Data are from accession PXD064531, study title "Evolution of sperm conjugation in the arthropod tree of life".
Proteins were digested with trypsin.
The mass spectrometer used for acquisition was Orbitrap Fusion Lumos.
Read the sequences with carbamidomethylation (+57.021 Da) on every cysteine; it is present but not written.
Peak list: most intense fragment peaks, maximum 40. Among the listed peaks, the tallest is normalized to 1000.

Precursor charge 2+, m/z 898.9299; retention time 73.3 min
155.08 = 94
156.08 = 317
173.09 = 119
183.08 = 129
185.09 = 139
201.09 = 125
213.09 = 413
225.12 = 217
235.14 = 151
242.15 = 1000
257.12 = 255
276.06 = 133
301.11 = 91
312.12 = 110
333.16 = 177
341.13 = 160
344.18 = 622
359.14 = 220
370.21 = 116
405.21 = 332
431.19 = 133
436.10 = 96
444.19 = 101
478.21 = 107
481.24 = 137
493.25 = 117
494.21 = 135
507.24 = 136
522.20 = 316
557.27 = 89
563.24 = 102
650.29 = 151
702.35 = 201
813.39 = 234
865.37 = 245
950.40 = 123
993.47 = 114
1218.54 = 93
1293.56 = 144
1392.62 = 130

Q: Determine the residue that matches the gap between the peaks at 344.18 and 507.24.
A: With a residue mass of 163.06, tyrosine (Y) matches the gap of 163.06.

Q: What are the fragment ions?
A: 225.12 b(2)-NH3+ | 242.15 b(2)+ | 301.11 int(GNE) | 341.13 int(PTC-H2O) | 344.18 y(3)+ | 359.14 int(PTC) | 405.21 b(3)+ | 507.24 y(4)+ | 522.20 int(PTCY) | 557.27 b(10)-NH3++ | 865.37 y(7)+ | 993.47 y(8)+ | 1218.54 y(10)-H2O+ | 1293.56 y(11)+ | 1392.62 y(12)+

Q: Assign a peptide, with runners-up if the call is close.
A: LQYVGNEKPTCYPDI
How sure: 99%

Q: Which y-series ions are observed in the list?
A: y3, y4, y7, y8, y11 and y12.